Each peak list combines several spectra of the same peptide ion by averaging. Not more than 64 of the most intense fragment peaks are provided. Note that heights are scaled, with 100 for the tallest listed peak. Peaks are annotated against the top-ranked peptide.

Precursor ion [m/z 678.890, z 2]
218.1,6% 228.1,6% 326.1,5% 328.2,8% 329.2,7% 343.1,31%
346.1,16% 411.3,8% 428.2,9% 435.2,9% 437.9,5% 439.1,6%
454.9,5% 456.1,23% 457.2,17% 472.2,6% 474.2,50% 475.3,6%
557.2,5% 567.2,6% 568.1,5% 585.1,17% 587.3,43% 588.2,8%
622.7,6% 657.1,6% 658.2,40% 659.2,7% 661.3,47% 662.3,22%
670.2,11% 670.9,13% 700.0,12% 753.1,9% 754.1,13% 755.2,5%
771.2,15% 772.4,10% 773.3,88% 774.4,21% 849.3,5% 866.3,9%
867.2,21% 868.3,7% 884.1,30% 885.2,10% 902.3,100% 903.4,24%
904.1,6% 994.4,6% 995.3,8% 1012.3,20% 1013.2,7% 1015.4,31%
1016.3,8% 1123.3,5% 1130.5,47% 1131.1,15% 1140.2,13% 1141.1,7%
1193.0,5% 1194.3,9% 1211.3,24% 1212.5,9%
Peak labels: 218.1 = y2+ | 328.2 = y3-H2O+ | 346.1 = y3+ | 456.1 = y4-H2O+ | 474.2 = y4+ | 475.3 = y4+ 13C | 567.2 = b5-NH3+ | 587.3 = y5+ | 588.2 = y5+ 13C | 658.2 = y6+ | 659.2 = y6+ 13C | 773.3 = y7+ | 774.4 = y7+ 13C | 902.3 = y8+ | 903.4 = y8+ 13C | 994.4 = b9-NH3+ | 1015.4 = y9+ | 1016.3 = y9+ 13C
Possible identities:
1) LVELEDALQKAK (confidence 0.99)
Molecular formula: C60H105N15O20
Theoretical neutral mass: 1355.7660 Da
Backbone bonds with an ion: 8 of 11
Protein match: Keratin, type II cytoskeletal 75 (Krt75, Q6IG05)
Taxon: Rattus norvegicus

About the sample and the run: The sample comes from Rattus norvegicus. Fragmented using CID. The fragment scans are low resolution (about ±0.5 m/z).